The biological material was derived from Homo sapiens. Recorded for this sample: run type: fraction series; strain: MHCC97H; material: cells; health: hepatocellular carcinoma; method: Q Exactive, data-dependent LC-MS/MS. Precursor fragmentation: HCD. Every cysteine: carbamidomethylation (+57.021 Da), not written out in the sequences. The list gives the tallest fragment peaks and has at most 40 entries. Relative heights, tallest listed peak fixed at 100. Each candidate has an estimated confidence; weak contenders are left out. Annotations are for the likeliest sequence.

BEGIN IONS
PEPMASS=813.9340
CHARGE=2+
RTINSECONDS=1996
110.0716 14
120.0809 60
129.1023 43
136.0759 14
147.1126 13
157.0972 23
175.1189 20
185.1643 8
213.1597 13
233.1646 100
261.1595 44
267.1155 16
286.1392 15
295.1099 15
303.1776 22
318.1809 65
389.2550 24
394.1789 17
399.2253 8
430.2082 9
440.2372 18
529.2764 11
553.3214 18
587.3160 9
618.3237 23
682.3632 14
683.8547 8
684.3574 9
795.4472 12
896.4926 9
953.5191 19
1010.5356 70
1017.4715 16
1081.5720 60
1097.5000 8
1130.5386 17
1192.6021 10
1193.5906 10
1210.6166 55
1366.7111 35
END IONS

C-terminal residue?
R, arginine.

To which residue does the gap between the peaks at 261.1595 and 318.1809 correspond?
The gap comes to 57.0214. The residue that fits is glycine (G), residue mass 57.0215.

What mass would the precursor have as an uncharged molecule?
Using (m/z − 1.00728) × 2, the mass is 1625.853 Da.

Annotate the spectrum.
m/z 175.12: y1 +R
m/z 303.18: y3 +GA
m/z 440.24: y4 +H
m/z 553.32: y5 +L
m/z 682.36: y6 +E
m/z 795.45: y7 +L
m/z 896.49: y8 +T
m/z 953.52: y9 +G
m/z 1010.54: y10 +G
m/z 1081.57: y11 +A
m/z 1210.62: y12 +E
m/z 1366.71: y14 +GV
m/z 683.85: y14^2
m/z 261.16: b2 +FI
m/z 318.18: b3 +G
m/z 1192.60: y12-H2O
m/z 1193.59: y12-NH3
m/z 233.16: a2
m/z 129.10: int. GV-CO
m/z 157.10: int. GV
m/z 286.14: int. GVE
m/z 399.23: int. IGVE
m/z 110.07: imm(H)
m/z 120.08: imm(F)
m/z 684.36: y14^2 M+1

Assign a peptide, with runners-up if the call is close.
FIGVEAGGTLELHGAR (high, 99%)

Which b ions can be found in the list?
b2 and b3.